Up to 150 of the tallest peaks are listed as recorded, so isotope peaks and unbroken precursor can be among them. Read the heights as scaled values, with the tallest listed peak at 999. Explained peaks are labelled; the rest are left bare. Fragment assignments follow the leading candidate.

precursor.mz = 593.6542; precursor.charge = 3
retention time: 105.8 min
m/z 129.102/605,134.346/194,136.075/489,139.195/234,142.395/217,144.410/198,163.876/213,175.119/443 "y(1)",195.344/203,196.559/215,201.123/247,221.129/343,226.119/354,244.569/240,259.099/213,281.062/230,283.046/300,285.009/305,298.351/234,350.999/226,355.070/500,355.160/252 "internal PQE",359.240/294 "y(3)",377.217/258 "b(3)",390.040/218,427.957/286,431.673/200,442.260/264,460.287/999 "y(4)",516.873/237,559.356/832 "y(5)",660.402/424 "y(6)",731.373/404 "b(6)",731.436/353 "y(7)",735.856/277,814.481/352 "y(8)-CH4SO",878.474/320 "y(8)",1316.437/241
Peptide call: KFTPQEVAM(ox)ATVTALR (confidence 0.99)
PTMs: oxidation on M9
Precursor error: +0.6 ppm
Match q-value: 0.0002
Source protein: Fructose-bisphosphate aldolase B (aldob, P53447)
Location: 243-258
Observed mass: 1777.941 Da
Stretches of unproven order: K1-T3, P4-E6, V7-A8, A14-L15

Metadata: Sample organism: Sparus aurata. Experimental condition: material: liver; trial: overcrowding; time: 54 days. Digestion was done with trypsin. The instrument in this experiment was Q Exactive.